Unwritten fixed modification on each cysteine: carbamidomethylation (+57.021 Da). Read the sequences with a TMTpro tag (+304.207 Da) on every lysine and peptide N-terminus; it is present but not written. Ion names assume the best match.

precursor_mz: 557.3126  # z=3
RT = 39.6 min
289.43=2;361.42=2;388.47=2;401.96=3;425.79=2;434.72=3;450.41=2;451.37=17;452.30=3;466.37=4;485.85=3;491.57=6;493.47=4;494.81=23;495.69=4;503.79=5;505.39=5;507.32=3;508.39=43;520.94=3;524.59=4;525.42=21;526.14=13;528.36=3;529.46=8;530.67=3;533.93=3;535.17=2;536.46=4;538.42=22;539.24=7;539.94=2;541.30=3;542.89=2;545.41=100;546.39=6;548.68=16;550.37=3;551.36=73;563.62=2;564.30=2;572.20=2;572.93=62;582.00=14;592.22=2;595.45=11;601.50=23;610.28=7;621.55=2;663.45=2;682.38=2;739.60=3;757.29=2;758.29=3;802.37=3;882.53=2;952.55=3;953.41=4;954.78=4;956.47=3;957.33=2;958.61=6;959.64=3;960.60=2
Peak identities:
451.37: y1
452.30: y1 13C
494.81: b7^2+
505.39: b2
508.39: y2
526.14: y8-18^2+ or y8-17^2+
529.46: b8-18^2+
538.42: b8^2+
551.36: p-18^3+
572.93: b9-18^2+
582.00: b9^2+
595.45: y3
601.50: b10-18^2+
739.60: y5
802.37: b5
Assignment: SLPAEEGSSGK (confident)
Elemental formula: C59[13C]14H122N14[15N]4O25; Monoisotopic mass: 1668.9180 Da; Precursor mass error: -1.2 ppm; Explained intensity: 53%; Bond coverage: 7 of 10; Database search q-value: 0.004; From protein: G patch domain-containing protein 8 (GPATCH8, Q9UKJ3); Residues: 758-768; Precursor neutral mass: 1668.916 Da

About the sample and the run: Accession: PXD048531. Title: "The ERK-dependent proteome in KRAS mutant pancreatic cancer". Organism(s): Homo sapiens. Recorded for this sample: material: cultured cells; health: pancreatic ductal adenocarcinoma (KRAS mutant); extract: total peptides (global proteome); multiplexed conditions: SCH772984 1 uM vs vehicle (DMSO), 1 h and 24 h; fraction: 15. Enzyme used for proteolysis: trypsin. Note that the data were acquired on Orbitrap Fusion Lumos with CID fragmentation. Low-resolution MS/MS; allow 0.5 m/z on fragment masses.